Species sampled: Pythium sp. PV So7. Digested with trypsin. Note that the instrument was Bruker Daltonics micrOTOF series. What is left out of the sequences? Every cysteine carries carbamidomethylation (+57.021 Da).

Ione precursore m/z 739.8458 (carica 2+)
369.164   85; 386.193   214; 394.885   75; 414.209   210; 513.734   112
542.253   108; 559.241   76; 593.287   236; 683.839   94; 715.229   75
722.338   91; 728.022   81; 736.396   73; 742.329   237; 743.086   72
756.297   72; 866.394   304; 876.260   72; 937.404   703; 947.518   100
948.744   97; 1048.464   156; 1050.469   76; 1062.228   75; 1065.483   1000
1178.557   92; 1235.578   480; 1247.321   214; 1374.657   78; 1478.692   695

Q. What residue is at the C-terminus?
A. Lysine (K)

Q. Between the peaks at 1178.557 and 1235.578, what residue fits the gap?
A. Peak-to-peak difference 57.021; matches glycine (G), residue mass 57.021.

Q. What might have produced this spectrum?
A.
1. NEGIQACLSEETK - 99%

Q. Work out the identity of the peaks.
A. 542.253 = b5+; 593.287 = y5+; 756.297 = b7-NH3+; 866.394 = y7+; 1048.464 = y9-NH3+; 1065.483 = y9+; 1178.557 = y10+; 1235.578 = y11+

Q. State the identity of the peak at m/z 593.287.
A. The ion y5+ accounts for m/z 593.287: the last 5 residues (SEETK), charge 1+.

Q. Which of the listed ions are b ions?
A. b5.

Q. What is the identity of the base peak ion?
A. m/z 1065.483 corresponds to y9+, i.e. the last 9 residues (QACLSEETK), charge 1+.